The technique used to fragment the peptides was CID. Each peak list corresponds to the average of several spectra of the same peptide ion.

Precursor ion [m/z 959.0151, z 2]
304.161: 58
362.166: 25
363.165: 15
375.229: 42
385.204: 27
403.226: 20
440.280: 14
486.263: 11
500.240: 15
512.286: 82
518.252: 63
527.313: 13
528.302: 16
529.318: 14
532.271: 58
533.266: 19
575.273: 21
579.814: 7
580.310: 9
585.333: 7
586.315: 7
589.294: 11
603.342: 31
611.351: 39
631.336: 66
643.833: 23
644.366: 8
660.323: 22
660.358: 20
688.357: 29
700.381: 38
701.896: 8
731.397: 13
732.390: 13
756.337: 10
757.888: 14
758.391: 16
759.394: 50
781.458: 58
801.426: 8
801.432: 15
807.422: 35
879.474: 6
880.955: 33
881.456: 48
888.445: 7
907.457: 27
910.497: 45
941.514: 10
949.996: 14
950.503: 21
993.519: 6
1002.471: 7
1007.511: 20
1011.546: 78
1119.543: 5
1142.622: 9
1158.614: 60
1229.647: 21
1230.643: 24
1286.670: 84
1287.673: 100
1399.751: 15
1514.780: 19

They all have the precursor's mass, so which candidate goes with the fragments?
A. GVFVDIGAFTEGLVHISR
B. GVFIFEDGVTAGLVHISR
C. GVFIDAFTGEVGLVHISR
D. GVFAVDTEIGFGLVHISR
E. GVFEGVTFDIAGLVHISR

Answer: A, GVFVDIGAFTEGLVHISR. Series b and y, matched ions: 24 for A, 7 for B, 8 for C, 8 for D and 8 for E.

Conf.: 0.99
Annotation: b3 = 304.161, internal FVD = 362.166, y3 = 375.229, internal VDIG = 385.204, b4 = 403.226, b5-H2O = 500.240, y4 = 512.286, b5 = 518.252, y10^2 = 579.814, y10^2+i = 580.310, a6 = 603.342, y5 = 611.351, b6 = 631.336, y12^2 = 643.833, a7 = 660.358, b7 = 688.357, y13^2 = 700.381, a8 = 731.397, y14^2 = 757.888, y14^2+i = 758.391, b8 = 759.394, y7 = 781.458, y15^2 = 807.422, y16^2 = 880.955, y16^2+i = 881.456, b9-H2O = 888.445, y8 = 910.497, p-H2O^2 = 949.996, p-NH3^2 = 950.503, y9-H2O = 993.519, b10 = 1007.511, y9 = 1011.546, y10 = 1158.614, y11 = 1229.647, y11+i = 1230.643, y12 = 1286.670, y12+i = 1287.673, y13 = 1399.751, y14 = 1514.780